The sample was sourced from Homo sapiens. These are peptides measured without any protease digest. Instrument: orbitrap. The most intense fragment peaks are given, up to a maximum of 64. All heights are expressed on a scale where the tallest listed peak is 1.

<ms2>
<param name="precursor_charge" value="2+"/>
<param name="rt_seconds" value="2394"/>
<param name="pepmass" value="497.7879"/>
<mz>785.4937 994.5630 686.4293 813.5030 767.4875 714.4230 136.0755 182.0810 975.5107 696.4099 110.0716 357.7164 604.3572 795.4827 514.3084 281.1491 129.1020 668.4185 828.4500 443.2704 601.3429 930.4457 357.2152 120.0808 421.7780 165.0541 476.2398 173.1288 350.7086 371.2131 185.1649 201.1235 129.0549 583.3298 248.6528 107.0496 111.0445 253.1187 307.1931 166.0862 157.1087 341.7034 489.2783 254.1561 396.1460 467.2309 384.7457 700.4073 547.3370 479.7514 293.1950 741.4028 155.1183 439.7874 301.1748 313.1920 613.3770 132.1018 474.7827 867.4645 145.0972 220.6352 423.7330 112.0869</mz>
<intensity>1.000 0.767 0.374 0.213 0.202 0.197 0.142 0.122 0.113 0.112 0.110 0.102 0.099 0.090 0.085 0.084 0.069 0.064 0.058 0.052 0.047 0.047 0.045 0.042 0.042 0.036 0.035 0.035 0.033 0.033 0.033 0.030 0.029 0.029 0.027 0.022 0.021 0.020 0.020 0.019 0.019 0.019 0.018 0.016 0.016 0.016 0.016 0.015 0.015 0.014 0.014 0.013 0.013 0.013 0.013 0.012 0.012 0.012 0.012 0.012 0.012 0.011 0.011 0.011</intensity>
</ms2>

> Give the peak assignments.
{"182.08": "y1 +Y", "281.15": "y2 +V", "443.27": "b4", "514.31": "b5 +A", "601.34": "b6 +S", "301.17": "b6++", "714.42": "b7 +L", "357.72": "b7++", "813.50": "b8 +V", "248.65": "b5-H2O++", "583.33": "b6-H2O", "696.41": "b7-H2O", "795.48": "b8-H2O", "686.43": "a7", "785.49": "a8", "489.28": "prec-NH3++", "994.56": "prec", "112.09": "imm R-NH3", "136.08": "imm Y"}

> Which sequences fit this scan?
RSAKASLVY, probability 99%